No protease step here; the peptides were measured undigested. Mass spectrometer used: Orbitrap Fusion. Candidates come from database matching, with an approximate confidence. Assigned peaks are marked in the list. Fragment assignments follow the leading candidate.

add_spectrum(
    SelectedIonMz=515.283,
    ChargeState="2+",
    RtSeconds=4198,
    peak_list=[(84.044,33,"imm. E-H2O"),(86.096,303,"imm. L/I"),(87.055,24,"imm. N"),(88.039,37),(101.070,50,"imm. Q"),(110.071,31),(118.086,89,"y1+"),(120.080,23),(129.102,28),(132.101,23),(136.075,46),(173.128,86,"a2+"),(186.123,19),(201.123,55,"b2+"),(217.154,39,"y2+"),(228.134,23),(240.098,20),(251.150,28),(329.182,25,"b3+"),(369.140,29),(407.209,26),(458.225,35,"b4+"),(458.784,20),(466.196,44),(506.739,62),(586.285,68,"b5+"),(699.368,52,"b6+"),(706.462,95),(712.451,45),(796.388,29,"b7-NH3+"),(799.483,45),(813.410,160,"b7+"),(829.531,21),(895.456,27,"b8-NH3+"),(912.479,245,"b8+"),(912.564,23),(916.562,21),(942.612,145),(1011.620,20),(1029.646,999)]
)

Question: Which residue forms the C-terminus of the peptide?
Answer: Valine, written V.

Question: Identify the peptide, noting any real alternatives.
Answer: SLQEQLNVV
P(correct): 99%
Competing matches: none

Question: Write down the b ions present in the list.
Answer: b2, b3, b4, b5, b6, b7 and b8.

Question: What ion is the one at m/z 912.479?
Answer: What appears at m/z 912.479 is b8+, namely the first 8 residues (SLQEQLNV), charge 1+.

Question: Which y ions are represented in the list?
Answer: y1 and y2.

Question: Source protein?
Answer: Thyroid receptor-interacting protein 11 (TRIP11, Q15643), residues 1640 to 1648.